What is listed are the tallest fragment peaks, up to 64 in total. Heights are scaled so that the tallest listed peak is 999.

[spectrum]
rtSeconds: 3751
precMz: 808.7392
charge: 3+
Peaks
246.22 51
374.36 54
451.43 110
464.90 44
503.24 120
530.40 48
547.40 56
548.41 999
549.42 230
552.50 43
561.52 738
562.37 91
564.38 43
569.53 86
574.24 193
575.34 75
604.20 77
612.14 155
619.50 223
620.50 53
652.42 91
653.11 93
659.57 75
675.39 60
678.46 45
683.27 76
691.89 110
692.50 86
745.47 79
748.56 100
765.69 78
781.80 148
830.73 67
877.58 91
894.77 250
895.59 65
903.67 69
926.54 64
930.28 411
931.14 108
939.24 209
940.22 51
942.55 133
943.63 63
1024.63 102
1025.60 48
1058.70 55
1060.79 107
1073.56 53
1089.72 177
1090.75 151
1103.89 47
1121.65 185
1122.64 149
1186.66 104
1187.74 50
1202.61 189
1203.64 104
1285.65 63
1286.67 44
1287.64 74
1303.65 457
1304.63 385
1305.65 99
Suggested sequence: (itraq8)-AEEYEFLTPM(diox)EEAPK(itraq8) (strong, 90%)
Mods: an iTRAQ 8-plex tag on the N-terminus, dioxidation on M10 and an iTRAQ 8-plex tag on K15 | Calculated mass: 2423.2028 Da | Bonds covered: 9 of 14 | Observed mass: 2423.196 Da | Order not fixed by the main ion series: A1-E5, P9-M10
Peak labels:
548.41  y2
930.28  b13-H2O++
894.77  b12-H2O++
549.42  y2 M+1
619.50  y3
939.24  b13++
451.43  y1
1186.66  b7
748.56  y4
877.58  y5
569.53  y7++
1287.64  b8
903.67  b12++
926.54  b5
1073.56  b6
620.50  y3 M+1
1187.74  b7 M+1
530.40  y2-H2O

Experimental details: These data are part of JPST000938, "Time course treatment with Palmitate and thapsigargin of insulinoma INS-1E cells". Sample origin: Rattus rattus. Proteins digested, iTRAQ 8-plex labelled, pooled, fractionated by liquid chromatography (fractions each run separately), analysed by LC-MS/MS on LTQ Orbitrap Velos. Sample conditions: material: INS-1E insulinoma cells; strain: INS-1E. Digestion was done with trypsin. Instrument: LTQ Orbitrap Velos, CID. Low-resolution MS/MS; allow 0.5 m/z on fragment masses.